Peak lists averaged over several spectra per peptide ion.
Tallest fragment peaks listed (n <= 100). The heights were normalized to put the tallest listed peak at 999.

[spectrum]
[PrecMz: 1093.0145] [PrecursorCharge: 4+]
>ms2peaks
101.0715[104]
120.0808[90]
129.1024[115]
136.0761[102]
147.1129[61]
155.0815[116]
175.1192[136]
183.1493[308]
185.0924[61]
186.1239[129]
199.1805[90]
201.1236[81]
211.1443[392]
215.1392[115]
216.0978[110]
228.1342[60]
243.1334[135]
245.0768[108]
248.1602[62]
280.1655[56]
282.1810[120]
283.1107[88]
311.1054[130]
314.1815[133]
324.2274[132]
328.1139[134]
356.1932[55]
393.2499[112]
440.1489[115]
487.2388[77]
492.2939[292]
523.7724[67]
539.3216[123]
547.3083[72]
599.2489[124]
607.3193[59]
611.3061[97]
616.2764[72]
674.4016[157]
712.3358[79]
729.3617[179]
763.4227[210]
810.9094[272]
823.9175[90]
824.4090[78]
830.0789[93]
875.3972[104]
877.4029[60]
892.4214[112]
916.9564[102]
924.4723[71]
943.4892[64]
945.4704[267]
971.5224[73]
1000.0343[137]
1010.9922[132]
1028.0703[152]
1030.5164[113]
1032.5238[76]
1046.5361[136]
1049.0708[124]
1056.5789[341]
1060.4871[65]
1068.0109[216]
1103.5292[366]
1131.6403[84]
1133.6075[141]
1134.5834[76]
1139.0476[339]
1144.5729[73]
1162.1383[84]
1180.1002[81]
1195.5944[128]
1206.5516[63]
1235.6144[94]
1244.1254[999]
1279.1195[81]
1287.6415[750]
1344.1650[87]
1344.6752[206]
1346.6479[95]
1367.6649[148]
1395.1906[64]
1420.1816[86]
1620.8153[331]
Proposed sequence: LEAGMNLYGQEMDETISPLAANMGWTIAWEPADRDFIGR (confidence 99%)
Modified residues: none | Monoisotopic mass: 4368.0290 Da | Bond coverage: 21 of 38 | Protein: Aminomethyltransferase (gcvT, P27248) | Protein's organism: Escherichia coli
Peak identities: y1 175.1192, y4 492.2939, y5 607.3193, y6 763.4227, y9 1046.5361, y9++ 523.7724, y14++ 823.9175, y15++ 916.9564, y16++ 945.4704, y17++ 1010.9922, y18++ 1068.0109, y18+++ 712.3358, y19++ 1103.5292, y20++ 1139.0476, y21++ 1195.5944, y22++ 1244.1254, y23++ 1287.6415, y24++ 1344.1650, b2 243.1334, b6 616.2764, b7 729.3617, b8 892.4214, b11 1206.5516, y22-NH3++ 1235.6144, y23-NH3++ 1279.1195, b6-NH3 599.2489, b8-NH3 875.3972, b10-NH3 1060.4871, a2 215.1392, PL-CO internal 183.1493, SP internal 185.0924, IS internal 201.1236, PL internal 211.1443, NL internal 228.1342, DE internal 245.0768, PLA internal 282.1810, Q immonium 101.0715, F immonium 120.0808, Y immonium 136.0761, y14++ 13C 824.4090, y24++ 13C 1344.6752

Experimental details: The sample is from Escherichia coli. Fragmentation | HCD.